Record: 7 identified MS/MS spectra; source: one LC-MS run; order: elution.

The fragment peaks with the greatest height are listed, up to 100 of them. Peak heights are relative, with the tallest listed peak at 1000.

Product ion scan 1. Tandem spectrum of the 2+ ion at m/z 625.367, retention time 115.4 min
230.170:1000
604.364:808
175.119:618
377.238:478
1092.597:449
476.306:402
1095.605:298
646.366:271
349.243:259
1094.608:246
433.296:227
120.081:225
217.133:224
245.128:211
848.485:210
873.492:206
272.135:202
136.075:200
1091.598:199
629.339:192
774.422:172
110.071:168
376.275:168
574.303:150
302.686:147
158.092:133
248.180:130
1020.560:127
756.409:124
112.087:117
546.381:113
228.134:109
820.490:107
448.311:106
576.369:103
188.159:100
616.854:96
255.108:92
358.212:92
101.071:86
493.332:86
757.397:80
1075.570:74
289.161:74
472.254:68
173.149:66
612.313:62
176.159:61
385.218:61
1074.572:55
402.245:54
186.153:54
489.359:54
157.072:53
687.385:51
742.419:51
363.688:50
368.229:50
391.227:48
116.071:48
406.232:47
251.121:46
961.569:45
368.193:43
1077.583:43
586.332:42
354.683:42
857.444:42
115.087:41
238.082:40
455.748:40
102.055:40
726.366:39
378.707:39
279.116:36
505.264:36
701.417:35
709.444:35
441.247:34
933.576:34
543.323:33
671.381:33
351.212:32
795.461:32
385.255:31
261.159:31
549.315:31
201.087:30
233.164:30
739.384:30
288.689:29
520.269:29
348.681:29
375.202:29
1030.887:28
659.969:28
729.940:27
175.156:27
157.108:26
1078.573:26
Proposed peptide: [TMT6plex]-FVQPFLNR, probability 99%
Chemical formula: C57[13C]4H93N14[15N]O13
Calculated mass: 1248.7182 Da
Backbone bonds with an ion: 7 of 7
Source protein: GPI-anchor transamidase component PIGS (Pigs, Q6PD26)
Protein's organism: Mus musculus
Assigned peaks:
| m/z | ion |
|---|---|
| 175.119 | y1 |
| 289.161 | y2 |
| 402.245 | y3 |
| 549.315 | y4 |
| 646.366 | y5 |
| 774.422 | y6 |
| 873.492 | y7 |
| 377.238 | b1 |
| 476.306 | b2 |
| 604.364 | b3 |
| 701.417 | b4 |
| 848.485 | b5 |
| 961.569 | b6 |
| 157.108 | y1-H2O |
| 158.092 | y1-NH3 |
| 272.135 | y2-NH3 |
| 385.218 | y3-NH3 |
| 629.339 | y5-NH3 |
| 757.397 | y6-NH3 |
| 349.243 | a1 |
| 448.311 | a2 |
| 576.369 | a3 |
| 820.490 | a5 |
| 933.576 | a6 |
| 616.854 | prec-NH3^2 |
| 217.133 | internal-PF-CO |
| 228.134 | internal-VQ |
| 233.164 | internal-FL-CO |
| 245.128 | internal-PF |
| 261.159 | internal-FL |
| 358.212 | internal-PFL |
| 375.202 | internal-FLN |
| 472.254 | internal-VQPF |
| 101.071 | imm. Q |
| 112.087 | imm. R-NH3 |
| 120.081 | imm. F |
| 230.170 | cleaved tag |

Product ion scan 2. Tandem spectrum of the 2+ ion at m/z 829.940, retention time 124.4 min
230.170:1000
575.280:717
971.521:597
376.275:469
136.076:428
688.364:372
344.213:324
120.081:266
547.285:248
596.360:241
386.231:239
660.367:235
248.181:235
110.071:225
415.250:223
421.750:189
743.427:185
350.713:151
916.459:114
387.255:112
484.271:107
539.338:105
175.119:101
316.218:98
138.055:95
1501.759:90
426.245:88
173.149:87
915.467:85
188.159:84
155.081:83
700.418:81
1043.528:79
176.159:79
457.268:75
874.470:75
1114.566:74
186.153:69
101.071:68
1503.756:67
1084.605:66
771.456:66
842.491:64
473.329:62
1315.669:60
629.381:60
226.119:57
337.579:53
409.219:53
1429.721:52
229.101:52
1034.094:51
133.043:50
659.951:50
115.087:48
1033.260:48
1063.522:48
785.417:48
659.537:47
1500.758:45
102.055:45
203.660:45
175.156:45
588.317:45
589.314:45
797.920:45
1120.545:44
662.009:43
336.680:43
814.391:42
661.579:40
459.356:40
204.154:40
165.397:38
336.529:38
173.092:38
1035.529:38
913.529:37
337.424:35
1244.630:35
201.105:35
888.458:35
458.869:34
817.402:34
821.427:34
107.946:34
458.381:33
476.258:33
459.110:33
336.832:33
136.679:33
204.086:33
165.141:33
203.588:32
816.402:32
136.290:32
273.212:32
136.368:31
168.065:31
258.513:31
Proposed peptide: [TMT6plex]-NAC[Carbamidomethyl]LPMFGYK[TMT6plex], probability 99%
Chemical formula: C70[13C]8H121N15[15N]2O18S2
Calculated mass: 1657.8726 Da
Backbone bonds with an ion: 9 of 9
Source protein: Integrin beta-3 (Itgb3, O54890)
Protein's organism: Mus musculus
Assigned peaks:
| m/z | ion |
|---|---|
| 376.275 | y1 |
| 539.338 | y2 |
| 596.360 | y3 |
| 743.427 | y4 |
| 874.470 | y5 |
| 971.521 | y6 |
| 1084.605 | y7 |
| 1244.630 | y8 |
| 1315.669 | y9 |
| 344.213 | b1 |
| 415.250 | b2 |
| 575.280 | b3 |
| 688.364 | b4 |
| 785.417 | b5 |
| 916.459 | b6 |
| 1063.522 | b7 |
| 1120.545 | b8 |
| 316.218 | a1 |
| 387.255 | a2 |
| 547.285 | a3 |
| 660.367 | a4 |
| 888.458 | a6 |
| 1035.529 | a7 |
| 821.427 | prec-NH3^2 |
| 201.105 | internal-PM-CO |
| 229.101 | internal-PM |
| 120.081 | imm. F |
| 133.043 | imm. C(cam) |
| 136.076 | imm. Y |
| 230.170 | cleaved tag |

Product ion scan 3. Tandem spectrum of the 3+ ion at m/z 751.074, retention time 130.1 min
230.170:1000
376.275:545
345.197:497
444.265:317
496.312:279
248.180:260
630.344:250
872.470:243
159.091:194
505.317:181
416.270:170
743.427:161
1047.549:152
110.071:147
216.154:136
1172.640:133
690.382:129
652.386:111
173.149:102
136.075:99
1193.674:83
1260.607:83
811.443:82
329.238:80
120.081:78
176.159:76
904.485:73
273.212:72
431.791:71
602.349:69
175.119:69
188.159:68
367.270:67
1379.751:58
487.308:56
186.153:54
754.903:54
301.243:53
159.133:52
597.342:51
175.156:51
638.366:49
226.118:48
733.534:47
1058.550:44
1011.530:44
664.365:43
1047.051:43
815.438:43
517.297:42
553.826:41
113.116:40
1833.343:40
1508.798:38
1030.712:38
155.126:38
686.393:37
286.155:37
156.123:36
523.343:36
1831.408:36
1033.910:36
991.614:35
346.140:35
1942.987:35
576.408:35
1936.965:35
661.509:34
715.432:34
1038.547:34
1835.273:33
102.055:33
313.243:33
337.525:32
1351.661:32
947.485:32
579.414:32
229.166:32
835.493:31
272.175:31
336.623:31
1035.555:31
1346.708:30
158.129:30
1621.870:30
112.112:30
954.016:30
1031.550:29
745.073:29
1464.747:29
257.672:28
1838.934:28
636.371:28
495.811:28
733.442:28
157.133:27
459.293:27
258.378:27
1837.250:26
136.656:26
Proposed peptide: [TMT6plex]-DVWLEWSDEEK[TMT6plex]K[TMT6plex], probability 99%
Chemical formula: C95[13C]12H162N19[15N]3O30
Calculated mass: 2250.2141 Da
Backbone bonds with an ion: 11 of 11
Source protein: ATP-dependent RNA helicase DHX29 (Dhx29, Q6PGC1)
Protein's organism: Mus musculus
Assigned peaks:
| m/z | ion |
|---|---|
| 376.275 | y1 |
| 733.534 | y2 |
| 367.270 | y2^2 |
| 431.791 | y3^2 |
| 991.614 | y4 |
| 496.312 | y4^2 |
| 553.826 | y5^2 |
| 1193.674 | y6 |
| 597.342 | y6^2 |
| 1379.751 | y7 |
| 690.382 | y7^2 |
| 1508.798 | y8 |
| 754.903 | y8^2 |
| 1621.870 | y9 |
| 811.443 | y9^2 |
| 904.485 | y10^2 |
| 954.016 | y11^2 |
| 345.197 | b1 |
| 444.265 | b2 |
| 630.344 | b3 |
| 743.427 | b4 |
| 872.470 | b5 |
| 1058.550 | b6 |
| 1260.607 | b8 |
| 487.308 | y4-H2O^2 |
| 416.270 | a2 |
| 602.349 | a3 |
| 715.432 | a4 |
| 745.073 | prec-H2O^3 |
| 286.155 | internal-VW |
| 102.055 | imm. E |
| 159.091 | imm. W |
| 230.170 | cleaved tag |

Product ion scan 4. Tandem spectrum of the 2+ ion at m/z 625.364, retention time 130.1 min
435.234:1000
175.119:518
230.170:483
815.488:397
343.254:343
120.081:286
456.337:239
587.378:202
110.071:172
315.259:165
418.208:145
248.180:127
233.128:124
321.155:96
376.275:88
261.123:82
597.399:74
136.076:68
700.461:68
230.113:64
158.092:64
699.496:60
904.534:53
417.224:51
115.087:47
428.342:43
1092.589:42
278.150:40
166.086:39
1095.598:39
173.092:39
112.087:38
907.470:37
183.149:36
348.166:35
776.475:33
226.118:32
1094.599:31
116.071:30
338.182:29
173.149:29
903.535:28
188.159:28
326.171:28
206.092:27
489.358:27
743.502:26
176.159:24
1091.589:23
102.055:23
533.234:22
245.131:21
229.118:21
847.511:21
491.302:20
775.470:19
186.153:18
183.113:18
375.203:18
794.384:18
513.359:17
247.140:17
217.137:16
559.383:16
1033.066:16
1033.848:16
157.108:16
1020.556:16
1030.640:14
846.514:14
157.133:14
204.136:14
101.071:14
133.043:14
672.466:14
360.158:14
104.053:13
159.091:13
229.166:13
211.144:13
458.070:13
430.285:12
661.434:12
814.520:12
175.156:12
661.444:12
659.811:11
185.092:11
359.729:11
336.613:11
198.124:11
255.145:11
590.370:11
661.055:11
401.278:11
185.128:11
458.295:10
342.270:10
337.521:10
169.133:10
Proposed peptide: [TMT6plex]-LIMLDPYR, probability 99%
Chemical formula: C55[13C]4H97N12[15N]O14S
Calculated mass: 1248.7103 Da
Backbone bonds with an ion: 7 of 7
Source protein: tRNA (guanine(37)-N(1))-methyltransferase (Trmt5, Q9D0C4)
Protein's organism: Mus musculus
Assigned peaks:
| m/z | ion |
|---|---|
| 175.119 | y1 |
| 338.182 | y2 |
| 435.234 | y3 |
| 794.384 | y6 |
| 907.470 | y7 |
| 343.254 | b1 |
| 456.337 | b2 |
| 587.378 | b3 |
| 700.461 | b4 |
| 815.488 | b5 |
| 157.108 | y1-H2O |
| 158.092 | y1-NH3 |
| 321.155 | y2-NH3 |
| 417.224 | y3-H2O |
| 418.208 | y3-NH3 |
| 533.234 | y4-NH3 |
| 315.259 | a1 |
| 428.342 | a2 |
| 559.383 | a3 |
| 672.466 | a4 |
| 217.137 | internal-IM-CO |
| 229.118 | internal-LD |
| 233.128 | internal-PY-CO |
| 245.131 | internal-IM |
| 261.123 | internal-PY |
| 326.171 | internal-LDP |
| 360.158 | internal-MLD |
| 104.053 | imm. M |
| 112.087 | imm. R-NH3 |
| 136.076 | imm. Y |
| 230.170 | cleaved tag |

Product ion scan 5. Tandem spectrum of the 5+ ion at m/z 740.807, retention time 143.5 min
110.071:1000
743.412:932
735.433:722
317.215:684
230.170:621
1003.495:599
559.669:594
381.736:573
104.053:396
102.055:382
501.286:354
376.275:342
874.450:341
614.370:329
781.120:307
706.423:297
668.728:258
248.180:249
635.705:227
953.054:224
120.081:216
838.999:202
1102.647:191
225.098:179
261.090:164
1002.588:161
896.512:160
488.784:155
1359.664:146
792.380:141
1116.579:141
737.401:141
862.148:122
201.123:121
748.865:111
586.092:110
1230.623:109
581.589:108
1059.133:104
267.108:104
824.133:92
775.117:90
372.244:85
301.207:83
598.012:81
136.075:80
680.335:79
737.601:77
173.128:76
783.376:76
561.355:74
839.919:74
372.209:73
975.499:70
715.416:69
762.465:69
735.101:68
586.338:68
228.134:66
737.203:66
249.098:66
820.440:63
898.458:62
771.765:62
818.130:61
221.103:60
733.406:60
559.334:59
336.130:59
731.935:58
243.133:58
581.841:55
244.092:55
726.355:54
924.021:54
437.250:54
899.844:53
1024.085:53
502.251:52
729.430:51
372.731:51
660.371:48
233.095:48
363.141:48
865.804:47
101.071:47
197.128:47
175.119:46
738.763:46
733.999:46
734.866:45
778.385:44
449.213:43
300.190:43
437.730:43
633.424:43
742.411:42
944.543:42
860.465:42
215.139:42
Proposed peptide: [TMT6plex]-AAELEMELNEHSLVIDTLK[TMT6plex]EVDETRK[TMT6plex], probability 99%
Chemical formula: C152[13C]12H274N37[15N]3O53S
Calculated mass: 3699.0009 Da
Backbone bonds with an ion: 22 of 25
Source protein: Prefoldin subunit 2 (Pfdn2, O70591)
Protein's organism: Mus musculus
Assigned peaks:
| m/z | ion |
|---|---|
| 376.275 | y1 |
| 633.424 | y3 |
| 317.215 | y3^2 |
| 762.465 | y4 |
| 381.736 | y4^2 |
| 488.784 | y6^2 |
| 731.935 | y8^2 |
| 838.999 | y10^2 |
| 559.669 | y10^3 |
| 896.512 | y11^2 |
| 598.012 | y11^3 |
| 953.054 | y12^2 |
| 635.705 | y12^3 |
| 1002.588 | y13^2 |
| 668.728 | y13^3 |
| 1059.133 | y14^2 |
| 706.423 | y14^3 |
| 1102.647 | y15^2 |
| 735.433 | y15^3 |
| 781.120 | y16^3 |
| 824.133 | y17^3 |
| 862.148 | y18^3 |
| 899.844 | y19^3 |
| 301.207 | b1 |
| 372.244 | b2 |
| 501.286 | b3 |
| 614.370 | b4 |
| 743.412 | b5 |
| 874.450 | b6 |
| 1003.495 | b7 |
| 1116.579 | b8 |
| 1230.623 | b9 |
| 1359.664 | b10 |
| 748.865 | b11^2 |
| 792.380 | b12^2 |
| 898.458 | b14^2 |
| 865.804 | b19^3 |
| 372.731 | y4-H2O^2 |
| 860.465 | y5-NH3 |
| 944.543 | y12-NH3^2 |
| 783.376 | b12-H2O^2 |
| 839.919 | b13-H2O^2 |
| 715.416 | a5 |
| 975.499 | a7 |
| 737.203 | prec-H2O^5 |
| 737.401 | prec-NH3^5 |
| 173.128 | internal-SL-CO |
| 197.128 | internal-TL-H2O |
| 201.123 | internal-SL |
| 215.139 | internal-TL |
| 225.098 | internal-HS |
| 228.134 | internal-LN |
| 233.095 | internal-EM-CO |
| 243.133 | internal-EL |
| 244.092 | internal-NE |
| 249.098 | internal-EH-H2O |
| 261.090 | internal-EM |
| 267.108 | internal-EH |
| 300.190 | internal-SLV |
| 437.250 | internal-HSLV |
| 102.055 | imm. E |
| 104.053 | imm. M |
| 110.071 | imm. H |
| 230.170 | cleaved tag |
| 737.601 | prec-NH3^5 M+1 |

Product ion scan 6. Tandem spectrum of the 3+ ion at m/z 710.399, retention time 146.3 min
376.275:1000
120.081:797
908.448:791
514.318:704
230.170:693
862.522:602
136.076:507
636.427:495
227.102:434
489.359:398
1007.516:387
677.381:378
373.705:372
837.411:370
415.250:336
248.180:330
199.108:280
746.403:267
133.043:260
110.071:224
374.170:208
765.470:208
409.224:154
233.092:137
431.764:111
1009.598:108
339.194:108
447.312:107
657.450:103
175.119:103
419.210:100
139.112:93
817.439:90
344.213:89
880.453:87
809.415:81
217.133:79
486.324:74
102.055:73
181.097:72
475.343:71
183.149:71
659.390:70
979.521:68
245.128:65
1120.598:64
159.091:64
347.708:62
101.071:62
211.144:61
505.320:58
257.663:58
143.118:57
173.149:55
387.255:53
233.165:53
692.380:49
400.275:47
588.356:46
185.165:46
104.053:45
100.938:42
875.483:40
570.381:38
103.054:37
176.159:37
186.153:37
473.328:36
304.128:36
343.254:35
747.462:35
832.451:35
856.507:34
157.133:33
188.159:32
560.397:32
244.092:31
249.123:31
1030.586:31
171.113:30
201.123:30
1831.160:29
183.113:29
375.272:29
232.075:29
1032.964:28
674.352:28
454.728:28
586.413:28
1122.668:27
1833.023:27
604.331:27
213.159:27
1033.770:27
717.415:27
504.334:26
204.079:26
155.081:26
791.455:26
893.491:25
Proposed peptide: [TMT6plex]-NAVYC[Carbamidomethyl]AVIFPEFLK[TMT6plex], probability 99%
Chemical formula: C96[13C]8H159N19[15N]2O24S
Calculated mass: 2128.1797 Da
Backbone bonds with an ion: 13 of 13
Source protein: FHF complex subunit HOOK-interacting protein 1B (Fhip1b, Q3U2I3)
Protein's organism: Mus musculus
Assigned peaks:
| m/z | ion |
|---|---|
| 376.275 | y1 |
| 489.359 | y2 |
| 636.427 | y3 |
| 765.470 | y4 |
| 862.522 | y5 |
| 431.764 | y5^2 |
| 1009.598 | y6 |
| 1122.668 | y7 |
| 893.491 | y13^2 |
| 344.213 | b1 |
| 415.250 | b2 |
| 514.318 | b3 |
| 677.381 | b4 |
| 837.411 | b5 |
| 908.448 | b6 |
| 1007.516 | b7 |
| 1120.598 | b8 |
| 747.462 | y4-H2O |
| 387.255 | a2 |
| 486.324 | a3 |
| 809.415 | a5 |
| 880.453 | a6 |
| 979.521 | a7 |
| 143.118 | internal-AV-CO |
| 171.113 | internal-AV |
| 185.165 | internal-VI-CO |
| 199.108 | internal-PE-CO |
| 204.079 | internal-C[Carbamidomethyl]A-CO |
| 213.159 | internal-VI |
| 217.133 | internal-FP-CO |
| 227.102 | internal-PE |
| 232.075 | internal-C[Carbamidomethyl]A |
| 245.128 | internal-FP |
| 374.170 | internal-FPE |
| 102.055 | imm. E |
| 120.081 | imm. F |
| 133.043 | imm. C(cam) |
| 136.076 | imm. Y |
| 230.170 | cleaved tag |

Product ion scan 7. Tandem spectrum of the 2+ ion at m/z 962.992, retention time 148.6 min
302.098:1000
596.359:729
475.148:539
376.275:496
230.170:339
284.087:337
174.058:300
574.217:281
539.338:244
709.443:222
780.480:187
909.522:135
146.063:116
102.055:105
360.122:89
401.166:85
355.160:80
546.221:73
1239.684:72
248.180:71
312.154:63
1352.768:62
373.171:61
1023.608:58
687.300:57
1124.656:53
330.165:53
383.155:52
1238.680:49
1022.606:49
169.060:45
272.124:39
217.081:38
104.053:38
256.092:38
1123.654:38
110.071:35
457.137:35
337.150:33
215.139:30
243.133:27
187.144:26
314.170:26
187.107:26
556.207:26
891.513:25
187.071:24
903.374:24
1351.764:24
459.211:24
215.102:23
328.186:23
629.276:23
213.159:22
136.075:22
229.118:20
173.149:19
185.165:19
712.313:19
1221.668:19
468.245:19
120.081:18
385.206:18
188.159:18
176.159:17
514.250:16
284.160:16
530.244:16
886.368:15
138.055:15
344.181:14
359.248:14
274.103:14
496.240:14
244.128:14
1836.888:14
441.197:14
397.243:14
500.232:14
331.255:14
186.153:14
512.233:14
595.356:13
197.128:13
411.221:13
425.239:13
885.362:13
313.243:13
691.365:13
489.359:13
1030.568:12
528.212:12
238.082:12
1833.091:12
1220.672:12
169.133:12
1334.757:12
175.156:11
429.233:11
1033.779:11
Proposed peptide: [Acetyl]-MEGDVLDTLEALGYK[TMT6plex], probability 99%
Chemical formula: C82[13C]4H138N17[15N]O29S
Calculated mass: 1923.9702 Da
Backbone bonds with an ion: 13 of 14
Source protein: Protein FAM98B (Fam98b, Q80VD1)
Protein's organism: Mus musculus
Assigned peaks:
| m/z | ion |
|---|---|
| 376.275 | y1 |
| 539.338 | y2 |
| 596.359 | y3 |
| 709.443 | y4 |
| 780.480 | y5 |
| 909.522 | y6 |
| 1022.606 | y7 |
| 1123.654 | y8 |
| 1238.680 | y9 |
| 1351.764 | y10 |
| 174.058 | b1 |
| 360.122 | b3 |
| 475.148 | b4 |
| 574.217 | b5 |
| 687.300 | b6 |
| 903.374 | b8 |
| 359.248 | y1-NH3 |
| 891.513 | y6-H2O |
| 1220.672 | y9-H2O |
| 457.137 | b4-H2O |
| 556.207 | b5-H2O |
| 885.362 | b8-H2O |
| 146.063 | a1 |
| 546.221 | a5 |
| 169.060 | internal-EG-H2O |
| 185.165 | internal-VL-CO |
| 187.071 | internal-EG |
| 187.107 | internal-DV-CO |
| 187.144 | internal-TL-CO |
| 197.128 | internal-TL-H2O |
| 213.159 | internal-VL |
| 215.102 | internal-DV |
| 215.139 | internal-TL |
| 217.081 | internal-DT |
| 229.118 | internal-LD |
| 243.133 | internal-LE |
| 272.124 | internal-GDV |
| 284.087 | internal-EGD-H2O |
| 302.098 | internal-EGD |
| 312.154 | internal-LDT-H2O |
| 314.170 | internal-LEA |
| 328.186 | internal-DVL |
| 330.165 | internal-LDT |
| 344.181 | internal-TLE |
| 385.206 | internal-GDVL |
| 401.166 | internal-EGDV |
| 429.233 | internal-VLDT |
| 459.211 | internal-DTLE |
| 102.055 | imm. E |
| 104.053 | imm. M |
| 136.075 | imm. Y |
| 230.170 | cleaved tag |
| 886.368 | b8-H2O M+1 |
| 1023.608 | y7 M+1 |
| 1239.684 | y9 M+1 |

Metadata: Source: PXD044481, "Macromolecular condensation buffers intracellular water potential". Sample: Mus musculus. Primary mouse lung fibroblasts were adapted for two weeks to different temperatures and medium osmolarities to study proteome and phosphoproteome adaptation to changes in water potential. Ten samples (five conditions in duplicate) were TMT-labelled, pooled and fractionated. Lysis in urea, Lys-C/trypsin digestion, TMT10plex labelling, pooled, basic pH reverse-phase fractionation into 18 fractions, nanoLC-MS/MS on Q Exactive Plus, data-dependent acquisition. Sample conditions: material: primary lung fibroblasts; tmt channels: control, hypoosmotic, hyperosmotic, low temperature, high temperature (duplicates) mixed in one run. The digestion used trypsin. Precursors were fragmented using HCD.